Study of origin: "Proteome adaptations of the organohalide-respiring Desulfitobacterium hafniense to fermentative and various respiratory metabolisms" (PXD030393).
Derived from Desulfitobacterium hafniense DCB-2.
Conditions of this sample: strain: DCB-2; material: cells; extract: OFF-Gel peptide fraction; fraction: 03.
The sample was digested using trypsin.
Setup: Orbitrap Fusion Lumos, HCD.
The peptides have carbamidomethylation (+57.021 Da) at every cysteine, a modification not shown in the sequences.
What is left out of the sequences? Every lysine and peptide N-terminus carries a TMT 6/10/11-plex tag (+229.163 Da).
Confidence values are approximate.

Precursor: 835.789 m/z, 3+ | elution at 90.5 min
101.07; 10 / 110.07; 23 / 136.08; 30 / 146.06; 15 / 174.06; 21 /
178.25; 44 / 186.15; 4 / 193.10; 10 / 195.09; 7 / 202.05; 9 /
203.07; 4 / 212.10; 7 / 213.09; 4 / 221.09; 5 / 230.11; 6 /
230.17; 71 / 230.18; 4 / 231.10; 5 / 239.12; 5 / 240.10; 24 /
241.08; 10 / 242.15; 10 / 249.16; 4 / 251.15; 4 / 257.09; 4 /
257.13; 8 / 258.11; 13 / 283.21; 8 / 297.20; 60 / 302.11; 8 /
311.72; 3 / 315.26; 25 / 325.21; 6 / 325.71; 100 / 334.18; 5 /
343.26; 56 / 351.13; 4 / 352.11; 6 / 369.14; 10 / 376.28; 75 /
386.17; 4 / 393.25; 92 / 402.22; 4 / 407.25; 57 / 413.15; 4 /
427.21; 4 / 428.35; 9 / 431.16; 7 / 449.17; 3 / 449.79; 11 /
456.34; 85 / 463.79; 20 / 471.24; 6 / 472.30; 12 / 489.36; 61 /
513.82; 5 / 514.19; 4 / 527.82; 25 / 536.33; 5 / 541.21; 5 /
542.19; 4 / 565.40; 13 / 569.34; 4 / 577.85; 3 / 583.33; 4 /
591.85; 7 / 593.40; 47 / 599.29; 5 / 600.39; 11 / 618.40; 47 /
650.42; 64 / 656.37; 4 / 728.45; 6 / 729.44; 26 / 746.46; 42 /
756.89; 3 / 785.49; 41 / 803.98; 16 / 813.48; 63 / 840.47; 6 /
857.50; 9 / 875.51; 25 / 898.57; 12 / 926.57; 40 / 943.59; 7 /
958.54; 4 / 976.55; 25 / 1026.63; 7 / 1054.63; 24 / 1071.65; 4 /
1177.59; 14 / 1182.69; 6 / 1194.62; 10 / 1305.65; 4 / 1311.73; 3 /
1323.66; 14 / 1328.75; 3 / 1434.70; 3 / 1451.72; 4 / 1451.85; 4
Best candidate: IIHGYLQQEW[Dioxidation]TEQELK (confidence 90%)
PTMs: dioxidation on W10; Molecular formula: C108[13C]8H179N25[15N]2O34; Theoretical neutral mass: 2504.3317 Da; Bond coverage: 15 of 15; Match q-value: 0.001; Source protein: Precorrin-8X methylmutase CbiC/CobH (Dhaf_1303, B8G241); Location: 18-33; Neutral mass: 2504.345 Da; Order not fixed by the main ion series: none
Ion assignments: y(1) = 376.28, y(2) = 489.36, y(3) = 618.40, y(4) = 746.46, y(5) = 875.51, y(6) = 976.55, y(7) = 1194.62, y(8) = 1323.66, y(9) = 1451.72, b(1) = 343.26, b(2) = 456.34, b(3) = 593.40, b(3)++ = 297.20, b(4) = 650.42, b(4)++ = 325.71, b(5) = 813.48, b(5)++ = 407.25, b(6) = 926.57, b(6)++ = 463.79, b(7) = 1054.63, b(7)++ = 527.82, b(8) = 1182.69, b(8)++ = 591.85, b(9) = 1311.73, b(9)++ = 656.37, y(3)-H2O = 600.39, y(4)-H2O = 728.45, y(4)-NH3 = 729.44, y(5)-H2O = 857.50, y(6)-H2O = 958.54, y(7)-NH3 = 1177.59, y(8)-H2O = 1305.65, y(9)-NH3 = 1434.70, b(8)-NH3++ = 583.33, b(10)-NH3++ = 756.89, a(1) = 315.26, a(2) = 428.35, a(3) = 565.40, a(5) = 785.49, a(6) = 898.57, a(7) = 1026.63, int(GY-CO) = 193.10, int(HG) = 195.09, int(TE-H2O) = 213.09, int(GY) = 221.09, int(QE-CO) = 230.11, int(TE) = 231.10, int(QE-H2O) = 240.10, int(LQ) = 242.15, int(IH) = 251.15, int(QQ) = 257.13, int(QE) = 258.11, int(GYL) = 334.18, int(QQE) = 386.17, int(EW[Dioxidation]T-H2O) = 431.16, int(EW[Dioxidation]T) = 449.17, int(IHGY) = 471.24, Imm-Q = 101.07, Imm-H = 110.07, Imm-Y = 136.08, cleaved tag = 230.17